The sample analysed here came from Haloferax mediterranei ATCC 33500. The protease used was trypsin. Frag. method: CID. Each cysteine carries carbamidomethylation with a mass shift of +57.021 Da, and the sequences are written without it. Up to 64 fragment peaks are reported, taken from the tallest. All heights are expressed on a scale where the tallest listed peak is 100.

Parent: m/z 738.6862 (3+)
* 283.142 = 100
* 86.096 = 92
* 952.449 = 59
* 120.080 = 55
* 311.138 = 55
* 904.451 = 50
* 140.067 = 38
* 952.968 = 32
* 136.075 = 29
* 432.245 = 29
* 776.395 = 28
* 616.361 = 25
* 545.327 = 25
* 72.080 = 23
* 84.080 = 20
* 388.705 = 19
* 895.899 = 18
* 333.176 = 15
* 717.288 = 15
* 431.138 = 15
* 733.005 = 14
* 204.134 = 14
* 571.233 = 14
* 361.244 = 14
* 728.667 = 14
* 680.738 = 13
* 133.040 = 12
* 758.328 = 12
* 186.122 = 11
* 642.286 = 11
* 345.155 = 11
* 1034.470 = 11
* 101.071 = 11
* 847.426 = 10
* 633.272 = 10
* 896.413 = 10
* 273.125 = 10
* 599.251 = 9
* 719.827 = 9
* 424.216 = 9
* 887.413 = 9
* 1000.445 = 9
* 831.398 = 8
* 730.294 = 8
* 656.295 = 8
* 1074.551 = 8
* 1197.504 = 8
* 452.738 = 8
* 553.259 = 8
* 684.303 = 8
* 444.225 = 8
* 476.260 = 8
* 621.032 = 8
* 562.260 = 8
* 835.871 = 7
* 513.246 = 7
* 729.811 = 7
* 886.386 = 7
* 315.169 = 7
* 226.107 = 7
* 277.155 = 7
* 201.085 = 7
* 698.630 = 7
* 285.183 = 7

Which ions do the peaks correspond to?
y2 +GK 204.134 | y3 +E 333.176 | y4 +V 432.245 | y5 +I 545.327 | y6 +A 616.361 | y7 +C 776.395 | y7^2+ 388.705 | y8 +A 847.426 | y9 +G 904.451 | y9^2+ 452.738 | y11 +GL 1074.551 | y16^2+ 831.398 | y17^2+ +E 895.899 | y18^2+ +I 952.449 | b2 +FY 311.138 | b3 +I 424.216 | b4 +E 553.259 | b10 1197.504 | b10^2+ 599.251 | b12^2+ +LG 684.303 | b13^2+ +A 719.827 | b19^2+ 1034.470 | y2-H2O 186.122 | y3-H2O 315.169 | y9-NH3 887.413 | y9-NH3^2+ 444.225 | a2 283.142 | parent-NH3^3+ 733.005 | int(YI) 277.155 | immonium V 72.080 | immonium K-NH3 84.080 | immonium L/I 86.096 | immonium F 120.080 | immonium Y 136.075

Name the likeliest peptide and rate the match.
* FYIEDKNDDGLGACAIVEGK	99%